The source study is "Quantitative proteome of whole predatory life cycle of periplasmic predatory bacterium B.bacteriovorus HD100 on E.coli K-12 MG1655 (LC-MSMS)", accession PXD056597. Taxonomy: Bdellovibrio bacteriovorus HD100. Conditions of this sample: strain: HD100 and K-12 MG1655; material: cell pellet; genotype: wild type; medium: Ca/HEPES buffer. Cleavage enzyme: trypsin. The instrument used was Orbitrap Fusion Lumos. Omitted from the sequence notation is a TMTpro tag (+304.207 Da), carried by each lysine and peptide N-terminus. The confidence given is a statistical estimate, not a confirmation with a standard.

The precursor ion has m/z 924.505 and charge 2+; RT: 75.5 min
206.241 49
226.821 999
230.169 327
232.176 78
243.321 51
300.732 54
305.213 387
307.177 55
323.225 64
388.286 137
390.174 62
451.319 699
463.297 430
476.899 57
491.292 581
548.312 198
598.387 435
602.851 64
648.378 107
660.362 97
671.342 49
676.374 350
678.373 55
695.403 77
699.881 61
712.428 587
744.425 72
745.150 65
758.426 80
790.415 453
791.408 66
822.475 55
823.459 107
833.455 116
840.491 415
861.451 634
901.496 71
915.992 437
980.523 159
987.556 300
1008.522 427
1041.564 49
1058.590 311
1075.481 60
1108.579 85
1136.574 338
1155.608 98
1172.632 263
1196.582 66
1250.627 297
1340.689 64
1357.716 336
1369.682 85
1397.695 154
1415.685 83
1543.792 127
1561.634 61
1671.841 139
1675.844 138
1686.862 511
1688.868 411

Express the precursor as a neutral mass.
Applying (m/z − 1.00728) × 2 yields 1846.995 Da.

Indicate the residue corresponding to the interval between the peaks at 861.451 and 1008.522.
Gap of 147.071 observed, consistent with residue mass 147.068 for phenylalanine (F).

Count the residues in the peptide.
Residues: 10.

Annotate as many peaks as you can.
451.319  y1
598.387  y2
712.428  y3
840.491  y4
987.556  y5
1058.590  y6
1172.632  y7
1357.716  y9
491.292  b1
548.312  b2
676.374  b3
790.415  b4
861.451  b5
1008.522  b6
1136.574  b7
1250.627  b8
1397.695  b9
695.403  y3-17
822.475  y4-18
823.459  y4-17
1041.564  y6-17
1155.608  y7-17
1340.689  y9-17
463.297  a1
648.378  a3
833.455  a5
980.523  a6
1108.579  a7
915.992  p-17^2
390.174  FQN internal
305.213  tag ion

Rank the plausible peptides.
WGQNAFQNFK, 99%

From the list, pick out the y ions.
y1, y2, y3, y4, y5, y6, y7 and y9.

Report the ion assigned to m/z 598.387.
Peak at m/z 598.387, assigned y2: the last 2 residues (FK), charge 1+.